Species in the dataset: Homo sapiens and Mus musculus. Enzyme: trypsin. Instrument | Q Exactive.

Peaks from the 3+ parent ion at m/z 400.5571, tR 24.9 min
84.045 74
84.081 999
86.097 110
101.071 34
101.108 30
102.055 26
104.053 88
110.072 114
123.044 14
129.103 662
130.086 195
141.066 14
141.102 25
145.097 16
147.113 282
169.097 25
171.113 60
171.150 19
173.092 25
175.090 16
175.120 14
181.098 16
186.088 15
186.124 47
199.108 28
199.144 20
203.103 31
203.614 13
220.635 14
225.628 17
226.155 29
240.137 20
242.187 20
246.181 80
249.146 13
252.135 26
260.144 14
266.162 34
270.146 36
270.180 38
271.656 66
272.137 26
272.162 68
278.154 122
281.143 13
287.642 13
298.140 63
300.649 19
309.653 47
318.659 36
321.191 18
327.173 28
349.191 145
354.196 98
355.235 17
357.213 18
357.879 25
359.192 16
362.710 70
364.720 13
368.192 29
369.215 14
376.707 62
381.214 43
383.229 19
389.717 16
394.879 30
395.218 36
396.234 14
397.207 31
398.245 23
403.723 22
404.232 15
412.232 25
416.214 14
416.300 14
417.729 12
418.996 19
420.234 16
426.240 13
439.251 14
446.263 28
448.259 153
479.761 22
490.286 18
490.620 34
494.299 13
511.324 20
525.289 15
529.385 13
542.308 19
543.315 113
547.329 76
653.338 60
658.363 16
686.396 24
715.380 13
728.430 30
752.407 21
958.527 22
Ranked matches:
1. HKTTGQVVAMK, probability 99%
Mods: none; Molecular formula: C51H90N16O15S; Error: +0.2 ppm; Organism: Homo sapiens; Measured neutral mass: 1198.649 Da
Annotation: 84.045 imm Q-NH3; 84.081 imm K-NH3; 101.071 imm Q; 101.108 imm K; 104.053 imm M; 110.072 imm H; 129.103 y1-H2O+; 130.086 y1-NH3+; 147.113 y1+; 225.628 b4-H2O++; 260.144 y2-H2O+; 266.162 b2+; 270.180 VVA internal; 278.154 y2+; 318.659 b6-NH3++; 327.173 b6++; 349.191 y3+; 368.192 b7-NH3++; 376.707 b7++; 394.879 prec-NH3+++; 395.218 prec-NH3+++ M+1; 417.729 b8-NH3++; 426.240 b8++; 448.259 y4+; 547.329 y5+; 653.338 b6+; 658.363 y6-NH3+; 715.380 y7-NH3+; 752.407 b7+
Probable second peptide in the scan: KPTAIKTEGKPAEVK/4 at m/z 399.99, with 226.155 b2+; 246.181 y2+; 446.263 y4+; 511.324 b5+; 543.315 y5+; 728.430 y7+; 958.527 y9+